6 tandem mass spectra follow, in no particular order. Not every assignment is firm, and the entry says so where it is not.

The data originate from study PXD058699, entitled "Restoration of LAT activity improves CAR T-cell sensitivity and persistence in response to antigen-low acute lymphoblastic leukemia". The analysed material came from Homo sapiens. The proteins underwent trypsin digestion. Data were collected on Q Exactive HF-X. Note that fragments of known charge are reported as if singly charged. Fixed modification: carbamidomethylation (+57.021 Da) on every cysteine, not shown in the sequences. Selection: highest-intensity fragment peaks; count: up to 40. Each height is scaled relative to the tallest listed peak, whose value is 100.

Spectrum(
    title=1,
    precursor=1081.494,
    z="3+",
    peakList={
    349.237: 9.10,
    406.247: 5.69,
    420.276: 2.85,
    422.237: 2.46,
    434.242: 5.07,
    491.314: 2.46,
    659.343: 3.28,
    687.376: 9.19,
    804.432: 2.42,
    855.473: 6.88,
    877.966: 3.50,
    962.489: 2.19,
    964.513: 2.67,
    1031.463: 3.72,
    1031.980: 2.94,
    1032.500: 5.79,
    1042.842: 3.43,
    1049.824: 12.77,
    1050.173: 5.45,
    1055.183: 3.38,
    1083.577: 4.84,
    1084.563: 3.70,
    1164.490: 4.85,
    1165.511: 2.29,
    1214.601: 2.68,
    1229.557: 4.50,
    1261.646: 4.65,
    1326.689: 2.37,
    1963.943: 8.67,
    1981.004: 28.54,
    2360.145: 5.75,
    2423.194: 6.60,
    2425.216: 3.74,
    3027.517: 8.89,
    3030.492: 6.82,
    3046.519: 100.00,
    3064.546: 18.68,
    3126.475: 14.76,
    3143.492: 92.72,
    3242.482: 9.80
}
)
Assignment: RGS[Phospho]MNNELLS[Phospho]PEFGPVRDPLADGVEGLGR, 60%
Assigned peaks: y7 at 687.376; y11 at 1083.577; y16^2 at 804.432; y17^2 at 877.966; y19 at 1981.004; b10-98 at 1164.490; b18-98^2 at 1031.463; b22-98^2 at 1229.557; precursor at 3242.482

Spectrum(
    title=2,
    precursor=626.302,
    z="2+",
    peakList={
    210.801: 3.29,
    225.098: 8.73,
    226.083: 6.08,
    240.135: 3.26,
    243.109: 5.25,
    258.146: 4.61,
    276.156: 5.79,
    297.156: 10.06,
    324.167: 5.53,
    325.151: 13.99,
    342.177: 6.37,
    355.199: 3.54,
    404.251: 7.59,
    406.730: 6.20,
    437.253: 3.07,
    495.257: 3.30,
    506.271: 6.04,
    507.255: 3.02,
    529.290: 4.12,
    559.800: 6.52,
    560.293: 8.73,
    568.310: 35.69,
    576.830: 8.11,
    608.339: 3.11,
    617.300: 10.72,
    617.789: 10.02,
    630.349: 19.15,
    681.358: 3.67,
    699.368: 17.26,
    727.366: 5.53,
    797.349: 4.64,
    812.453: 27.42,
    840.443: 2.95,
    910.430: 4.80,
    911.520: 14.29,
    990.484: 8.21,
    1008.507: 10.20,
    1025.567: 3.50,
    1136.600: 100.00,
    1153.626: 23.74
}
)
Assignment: QNVLS[Phospho]PEKEK, 99%
Assigned peaks: y2 at 276.156; y3 at 404.251; y5 at 630.349; y6 at 797.349; y7 at 910.430; b2 at 243.109; b3 at 342.177; y2-18 at 258.146; y6-98 at 699.368; y7-98 at 812.453; y7-98^2 at 406.730; y8-98 at 911.520; y9-98 at 1025.567; b2-18 at 225.098; b2-17 at 226.083; b3-18 at 324.167; b3-17 at 325.151; b4-18 at 437.253; precursor-18^2 at 617.300; precursor-17^2 at 617.789; int. PEK at 355.199

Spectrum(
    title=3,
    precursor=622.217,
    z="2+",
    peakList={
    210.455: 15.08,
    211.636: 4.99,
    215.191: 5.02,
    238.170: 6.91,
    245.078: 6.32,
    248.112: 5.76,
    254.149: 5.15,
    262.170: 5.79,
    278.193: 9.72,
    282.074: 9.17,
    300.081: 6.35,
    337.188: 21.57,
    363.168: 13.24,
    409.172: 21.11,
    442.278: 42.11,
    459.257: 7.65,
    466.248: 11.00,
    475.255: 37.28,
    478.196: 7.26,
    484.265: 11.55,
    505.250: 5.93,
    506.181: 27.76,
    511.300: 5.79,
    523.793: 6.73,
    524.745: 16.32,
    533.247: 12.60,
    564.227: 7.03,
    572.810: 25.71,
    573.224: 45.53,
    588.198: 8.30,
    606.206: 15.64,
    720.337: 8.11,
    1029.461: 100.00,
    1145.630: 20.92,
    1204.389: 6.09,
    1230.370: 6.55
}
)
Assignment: FS[Phospho]QS[Phospho]TGDVDK, 25%; alternatively FSQS[Phospho]T[Phospho]GDVDK, 25%; alternatively FS[Phospho]QST[Phospho]GDVDK, 10%
Assigned peaks (first sequence): y5 at 533.247; precursor-98^2 at 573.224

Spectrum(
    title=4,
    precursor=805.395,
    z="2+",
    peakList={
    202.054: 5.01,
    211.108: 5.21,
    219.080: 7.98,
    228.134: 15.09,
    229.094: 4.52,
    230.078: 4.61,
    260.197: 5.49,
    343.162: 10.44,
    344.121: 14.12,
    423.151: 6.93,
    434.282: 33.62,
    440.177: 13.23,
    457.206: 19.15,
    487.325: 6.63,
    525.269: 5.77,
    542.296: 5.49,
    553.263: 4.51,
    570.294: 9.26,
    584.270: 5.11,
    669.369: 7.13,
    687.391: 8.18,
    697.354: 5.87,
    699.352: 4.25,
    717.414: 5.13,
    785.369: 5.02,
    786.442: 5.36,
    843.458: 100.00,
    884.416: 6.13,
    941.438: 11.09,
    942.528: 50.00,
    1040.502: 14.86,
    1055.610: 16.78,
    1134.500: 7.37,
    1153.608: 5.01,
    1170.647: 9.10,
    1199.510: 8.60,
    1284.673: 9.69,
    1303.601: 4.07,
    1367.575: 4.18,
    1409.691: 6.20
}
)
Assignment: LNNDLVGS[Phospho]TENLLK, 95%
Assigned peaks: y2 at 260.197; y4 at 487.325; y6 at 717.414; y7 at 884.416; y8 at 941.438; y9 at 1040.502; y10 at 1153.608; b2 at 228.134; b4 at 457.206; b5 at 570.294; b6 at 669.369; y7-98 at 786.442; y8-98 at 843.458; y9-98 at 942.528; y10-98 at 1055.610; y11-98 at 1170.647; y12-98 at 1284.673; b2-17 at 211.108; b4-17 at 440.177; b5-17 at 553.263; a5 at 542.296; int. NN at 229.094; int. ND at 230.078; int. NDL at 343.162; int. NND at 344.121

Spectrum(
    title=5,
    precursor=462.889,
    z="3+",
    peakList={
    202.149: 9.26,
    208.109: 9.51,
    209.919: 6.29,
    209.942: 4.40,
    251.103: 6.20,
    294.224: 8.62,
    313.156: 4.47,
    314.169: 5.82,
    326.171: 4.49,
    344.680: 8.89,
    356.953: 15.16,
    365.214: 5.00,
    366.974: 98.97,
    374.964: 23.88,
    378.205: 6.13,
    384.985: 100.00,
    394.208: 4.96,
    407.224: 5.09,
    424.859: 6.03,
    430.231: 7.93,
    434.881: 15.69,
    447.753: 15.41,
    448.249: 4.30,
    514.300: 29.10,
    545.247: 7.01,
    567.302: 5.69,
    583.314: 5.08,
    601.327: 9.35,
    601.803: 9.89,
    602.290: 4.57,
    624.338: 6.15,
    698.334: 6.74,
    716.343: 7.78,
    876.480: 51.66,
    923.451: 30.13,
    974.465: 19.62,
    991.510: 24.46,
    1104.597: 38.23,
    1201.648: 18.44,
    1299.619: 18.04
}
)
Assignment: SPLDHRS[Phospho]PLER, 70%; alternatively S[Phospho]PLDHRSPLER, 25%
Assigned peaks (first sequence): y4 at 514.300; y7 at 974.465; y8^2 at 545.247; y10 at 1299.619; y5-98 at 583.314; y7-98 at 876.480; y8-98 at 991.510; y9-98 at 1104.597; y10-98 at 1201.648; y10-98^2 at 601.327; b6-18^2 at 344.680; precursor-98^3 at 430.231; int. PLD at 326.171

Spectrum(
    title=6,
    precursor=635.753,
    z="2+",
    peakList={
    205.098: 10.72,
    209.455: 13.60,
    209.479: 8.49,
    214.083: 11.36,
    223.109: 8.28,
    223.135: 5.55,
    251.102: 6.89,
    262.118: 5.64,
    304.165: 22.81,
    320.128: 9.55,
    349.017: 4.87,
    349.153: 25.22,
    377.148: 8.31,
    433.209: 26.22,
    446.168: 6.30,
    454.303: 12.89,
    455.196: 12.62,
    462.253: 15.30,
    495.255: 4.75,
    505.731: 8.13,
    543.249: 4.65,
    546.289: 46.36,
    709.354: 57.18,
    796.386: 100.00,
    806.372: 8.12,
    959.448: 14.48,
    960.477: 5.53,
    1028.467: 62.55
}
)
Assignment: SGS[Phospho]YSYLEER, 90%; alternatively S[Phospho]GSYSYLEER, 10%
Assigned peaks (first sequence): y2 at 304.165; y3 at 433.209; y4 at 546.289; y5 at 709.354; y6 at 796.386; y7 at 959.448; y8-98 at 1028.467; y9-98^2 at 543.249; b3-98 at 214.083; b4-98 at 377.148; int. YS-28 at 223.109; int. YS at 251.102